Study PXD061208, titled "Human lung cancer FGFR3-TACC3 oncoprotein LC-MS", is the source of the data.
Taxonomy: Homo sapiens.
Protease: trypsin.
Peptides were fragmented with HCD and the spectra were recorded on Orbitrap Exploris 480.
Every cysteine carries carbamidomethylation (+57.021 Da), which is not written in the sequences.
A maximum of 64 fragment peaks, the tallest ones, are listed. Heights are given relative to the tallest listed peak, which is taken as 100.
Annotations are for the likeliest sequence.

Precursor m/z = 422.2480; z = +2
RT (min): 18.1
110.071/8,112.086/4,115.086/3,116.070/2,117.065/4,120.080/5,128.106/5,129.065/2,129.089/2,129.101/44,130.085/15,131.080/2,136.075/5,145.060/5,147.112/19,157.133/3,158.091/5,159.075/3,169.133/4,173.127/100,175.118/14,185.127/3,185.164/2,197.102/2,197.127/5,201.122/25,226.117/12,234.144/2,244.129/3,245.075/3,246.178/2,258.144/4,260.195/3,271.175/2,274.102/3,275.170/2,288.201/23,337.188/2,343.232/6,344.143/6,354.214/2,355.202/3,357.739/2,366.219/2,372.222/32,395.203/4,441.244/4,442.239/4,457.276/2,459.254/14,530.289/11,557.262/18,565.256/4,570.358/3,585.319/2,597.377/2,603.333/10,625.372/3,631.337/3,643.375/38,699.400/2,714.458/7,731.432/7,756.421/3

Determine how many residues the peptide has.
Peptide length = 8 residues.

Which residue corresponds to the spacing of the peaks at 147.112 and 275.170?
The spacing of 128.058 matches glutamine (Q), whose residue mass is 128.059.

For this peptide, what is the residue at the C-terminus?
Lysine, i.e. K.

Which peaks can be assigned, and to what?
mz,ion
173.13,a2
129.10,y1-H2O
643.38,y6
372.22,y3
201.12,b2
147.11,y1
130.09,y1-NH3
459.25,y4
226.12,internal PQ
530.29,y5
258.14,y2-NH3
441.24,y4-H2O
159.08,internal AS
185.13,internal LA
157.13,internal LA-CO
275.17,y2
131.08,internal AS-CO
354.21,y3-H2O

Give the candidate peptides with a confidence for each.
TVLASPQK [99%]

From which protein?
S-adenosylmethionine decarboxylase proenzyme (AMD1, P17707), residues 294 to 301.

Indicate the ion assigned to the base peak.
What appears at m/z 173.127 is a2, namely the first 2 residues (TV), charge 1+, minus CO.

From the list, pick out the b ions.
b2.